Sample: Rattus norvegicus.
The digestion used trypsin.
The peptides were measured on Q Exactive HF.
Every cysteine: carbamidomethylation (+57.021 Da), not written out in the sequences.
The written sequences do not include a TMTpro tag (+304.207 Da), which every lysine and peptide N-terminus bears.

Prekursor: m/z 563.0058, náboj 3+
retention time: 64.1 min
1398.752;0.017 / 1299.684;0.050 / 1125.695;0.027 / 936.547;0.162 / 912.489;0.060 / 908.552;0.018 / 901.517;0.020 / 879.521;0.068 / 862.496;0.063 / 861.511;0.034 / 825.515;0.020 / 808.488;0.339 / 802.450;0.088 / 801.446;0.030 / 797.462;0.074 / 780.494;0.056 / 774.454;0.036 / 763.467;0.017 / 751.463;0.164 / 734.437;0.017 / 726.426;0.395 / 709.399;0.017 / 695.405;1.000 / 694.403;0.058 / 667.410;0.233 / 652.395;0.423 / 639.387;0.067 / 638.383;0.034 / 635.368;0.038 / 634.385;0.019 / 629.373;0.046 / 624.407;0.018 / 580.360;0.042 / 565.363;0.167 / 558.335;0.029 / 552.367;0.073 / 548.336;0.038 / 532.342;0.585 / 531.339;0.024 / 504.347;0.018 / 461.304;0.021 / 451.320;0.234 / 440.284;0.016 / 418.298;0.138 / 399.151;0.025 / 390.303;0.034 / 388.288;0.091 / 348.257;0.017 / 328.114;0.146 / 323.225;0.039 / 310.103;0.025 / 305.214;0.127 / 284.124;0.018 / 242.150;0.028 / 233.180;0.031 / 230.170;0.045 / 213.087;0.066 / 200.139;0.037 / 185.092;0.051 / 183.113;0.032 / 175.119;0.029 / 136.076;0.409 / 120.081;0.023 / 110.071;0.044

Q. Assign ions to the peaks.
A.
451.32: y1 +K
565.36: y2 +N
652.40: y3 +S
751.46: y4 +V
879.52: y5 +Q
418.30: b1 +L
532.34: b2 +N
695.41: b3 +Y
808.49: b4 +I
936.55: b5 +Q
548.34: y2-NH3
634.39: y3-H2O
734.44: y4-NH3
861.51: y5-H2O
862.50: y5-NH3
390.30: a1
504.35: a2
667.41: a3
780.49: a4
908.55: a5
242.15: int. IQ
136.08: imm(Y)
305.21: intact tag

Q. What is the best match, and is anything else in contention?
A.
#1 LNYIQVSNK [secure]

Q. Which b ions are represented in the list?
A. b1, b2, b3, b4 and b5.

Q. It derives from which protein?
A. Double zinc ribbon and ankyrin repeat-containing protein 1 (Dzank1, D4A039), residues 555 to 563.

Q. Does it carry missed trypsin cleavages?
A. Zero.